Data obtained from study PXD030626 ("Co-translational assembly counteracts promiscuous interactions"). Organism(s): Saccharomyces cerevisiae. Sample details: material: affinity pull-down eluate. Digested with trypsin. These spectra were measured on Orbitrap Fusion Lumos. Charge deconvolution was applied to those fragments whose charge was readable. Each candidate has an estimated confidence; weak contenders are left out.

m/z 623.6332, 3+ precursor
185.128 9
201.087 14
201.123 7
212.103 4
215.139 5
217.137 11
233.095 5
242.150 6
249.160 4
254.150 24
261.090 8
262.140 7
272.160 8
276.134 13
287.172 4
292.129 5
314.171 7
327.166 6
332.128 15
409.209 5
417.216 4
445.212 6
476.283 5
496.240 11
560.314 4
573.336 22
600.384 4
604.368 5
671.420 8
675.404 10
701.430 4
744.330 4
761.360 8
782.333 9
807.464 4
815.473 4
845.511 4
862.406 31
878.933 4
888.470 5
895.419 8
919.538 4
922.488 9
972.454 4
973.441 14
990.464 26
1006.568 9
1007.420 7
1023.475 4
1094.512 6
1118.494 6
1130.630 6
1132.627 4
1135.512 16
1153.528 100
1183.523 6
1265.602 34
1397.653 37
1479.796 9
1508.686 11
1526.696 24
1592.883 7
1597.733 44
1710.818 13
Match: ASLAEMIYQTQHSFDK
Conf.: 99%
PTMs: none | Theoretical neutral mass: 1867.8774 Da | Explained intensity: 63% | Cleavages seen: 11 of 15 | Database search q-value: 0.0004 | Precursor neutral mass: 1867.878 Da | Cleavage: one end was not made by the enzyme
Marked peaks:
185.13,internal-LA
201.09,internal-AE
201.12,internal-SL
233.10,internal-EM-CO
254.15,b3-H2O
261.09,internal-EM
262.14,y2
272.16,b3
292.13,internal-YQ
314.17,internal-LAE
332.13,internal-AEM
409.21,y3
445.21,internal-LAEM
496.24,y4
744.33,y6-NH3
761.36,y6
862.41,y7
972.45,y8-H2O
973.44,y8-NH3
990.46,y8
1135.51,y9-H2O
1153.53,y9
1397.65,y11
1508.69,y12-H2O
1526.70,y12
1597.73,y13
1710.82,y14